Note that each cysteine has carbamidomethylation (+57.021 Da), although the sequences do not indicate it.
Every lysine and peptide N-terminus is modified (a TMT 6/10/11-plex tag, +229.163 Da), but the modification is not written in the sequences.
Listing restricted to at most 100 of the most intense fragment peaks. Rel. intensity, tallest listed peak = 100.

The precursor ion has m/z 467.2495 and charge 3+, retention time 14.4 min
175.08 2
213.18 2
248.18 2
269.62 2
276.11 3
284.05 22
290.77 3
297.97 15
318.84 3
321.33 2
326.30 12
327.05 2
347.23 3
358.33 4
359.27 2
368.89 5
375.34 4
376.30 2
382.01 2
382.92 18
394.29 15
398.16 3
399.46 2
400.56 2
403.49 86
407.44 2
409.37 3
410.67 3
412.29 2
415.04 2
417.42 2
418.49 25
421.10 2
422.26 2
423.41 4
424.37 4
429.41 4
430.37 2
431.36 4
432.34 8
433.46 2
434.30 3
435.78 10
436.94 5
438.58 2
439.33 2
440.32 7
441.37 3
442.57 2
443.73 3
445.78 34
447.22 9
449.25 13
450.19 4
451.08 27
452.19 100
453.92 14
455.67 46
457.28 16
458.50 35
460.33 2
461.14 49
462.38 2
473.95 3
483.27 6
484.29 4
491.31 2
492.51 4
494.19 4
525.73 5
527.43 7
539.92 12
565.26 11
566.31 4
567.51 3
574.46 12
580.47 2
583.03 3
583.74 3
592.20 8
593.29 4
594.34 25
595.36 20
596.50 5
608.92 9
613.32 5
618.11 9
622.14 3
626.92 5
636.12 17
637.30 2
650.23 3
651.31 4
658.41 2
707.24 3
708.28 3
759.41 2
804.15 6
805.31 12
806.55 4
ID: HAAAALAAM(+15.99)N(+0.98)GR, 0.90
Molecular formula: C55[13C]4H99N18[15N]O18S | Error: +1.9 ppm | Explained intensity: 19% | Bond coverage: 7 of 11 | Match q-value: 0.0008 | From protein: Cytotoxic granule associated RNA binding protein TIA1 (TIA1, P31483) | Taxon: Homo sapiens | Residues whose order the peaks leave open: H1-A4, N10-G11
Annotated peaks:
175.08 → y1
326.30 → b5 2+
347.23 → y3
382.92 → b6 2+
418.49 → b7 2+
453.92 → b8 2+
461.14 → p-H2O 3+
494.19 → y4
565.26 → y5
566.31 → y5 13C
580.47 → b4
636.12 → y6
637.30 → y6 13C
651.31 → b5

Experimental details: Organism: Homo sapiens. Recorded for this sample: run type: fraction series; material: hiPSC-derived pancreatic endocrine cells and adult pancreatic islets (mixed in TMT pool); extract: basic pH reversed-phase peptide fraction. Protease used: trypsin. How were the spectra acquired? On Orbitrap Fusion, using CID. Fragment masses are of low resolution, good to about 0.5 m/z.